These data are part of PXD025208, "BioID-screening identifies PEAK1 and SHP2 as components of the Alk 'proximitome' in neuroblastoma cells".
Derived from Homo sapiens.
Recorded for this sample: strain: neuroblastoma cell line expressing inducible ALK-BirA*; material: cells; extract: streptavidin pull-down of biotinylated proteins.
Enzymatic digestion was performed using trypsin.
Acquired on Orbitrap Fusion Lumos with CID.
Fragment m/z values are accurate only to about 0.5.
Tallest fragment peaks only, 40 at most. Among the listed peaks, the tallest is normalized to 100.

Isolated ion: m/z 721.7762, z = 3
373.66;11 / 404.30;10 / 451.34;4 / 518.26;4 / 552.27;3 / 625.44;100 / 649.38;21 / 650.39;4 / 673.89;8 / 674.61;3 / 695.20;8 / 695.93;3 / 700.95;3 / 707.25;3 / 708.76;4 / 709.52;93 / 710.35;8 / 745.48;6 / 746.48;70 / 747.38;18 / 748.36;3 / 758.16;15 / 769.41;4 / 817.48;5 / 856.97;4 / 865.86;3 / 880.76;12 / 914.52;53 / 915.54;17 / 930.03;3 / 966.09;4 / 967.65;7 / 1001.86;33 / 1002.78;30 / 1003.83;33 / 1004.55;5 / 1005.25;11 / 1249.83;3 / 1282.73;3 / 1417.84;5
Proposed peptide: [TMTpro]-VNMPAK[TMTpro]PAPPTK[TMTpro]
Match confidence: 0.99
Runners-up: none in contention
Mods: a TMTpro tag on the N-terminus, a TMTpro tag on K6 and a TMTpro tag on K12
Calculated mass: 2162.3067 Da
Precursor error: +0.0 ppm
Matched intensity: 69%
Backbone bonds with an ion: 6 of 11
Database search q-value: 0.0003
Protein: Cytoskeleton-associated protein 5 (CKAP5, Q14008)
Residues: 1078-1089
Taxon: Homo sapiens
Annotated peaks:
625.44,b6++
709.52,y8++ or b8++
746.48,y4
914.52,y6
649.38,y3 or b3
747.38,y4 13C
915.54,y6 13C
758.16,y9++ or b9++
880.76,y11++
373.66,y4++ or b4++
404.30,b1
451.34,y1
518.26,b2
856.97,b11++
1249.83,b6
552.27,y2